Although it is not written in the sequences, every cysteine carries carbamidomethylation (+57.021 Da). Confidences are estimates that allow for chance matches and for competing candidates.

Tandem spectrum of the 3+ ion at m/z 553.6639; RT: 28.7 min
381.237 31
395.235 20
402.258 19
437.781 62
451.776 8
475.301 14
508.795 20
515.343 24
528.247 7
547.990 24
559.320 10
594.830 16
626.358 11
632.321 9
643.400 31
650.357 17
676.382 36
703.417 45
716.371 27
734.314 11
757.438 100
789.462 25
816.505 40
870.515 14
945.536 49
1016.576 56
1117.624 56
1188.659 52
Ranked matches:
1. VRYKELINQLNIR [fairly confident, 90%]
Calculated mass: 1657.9628 Da
Matched intensity: 41%
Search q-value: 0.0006
From protein: Small ribosomal subunit protein uS15c (rps15, P56805)
Protein positions: 71-83
Organism: Arabidopsis thaliana
Precursor neutral mass: 1657.970 Da
Order not shown by the fragments: V1-E5, Q9-R13
Matched peaks:
757.438,y6
1016.576,b8
676.382,b5
643.400,y5
789.462,b6
547.990,parent-NH3(3+)
395.235,b6(2+)
508.795,b8(2+)
870.515,y7
626.358,y5-NH3
451.776,b7(2+)

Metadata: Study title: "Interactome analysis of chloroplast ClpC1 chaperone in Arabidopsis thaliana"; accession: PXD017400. Species: Arabidopsis thaliana. In vivo substrate trapping of the chloroplast chaperone CLPC1 in Arabidopsis thaliana. Rosette leaf extracts from plants expressing STREPII-tagged CLPC1 wild type or a Walker B trap mutant were affinity purified and analysed by gel-slice LC-MS/MS to find enriched interactors. The sample: material: rosette leaf, StrepTactin affinity eluate. The digest was prepared with trypsin. Measured on Q Exactive.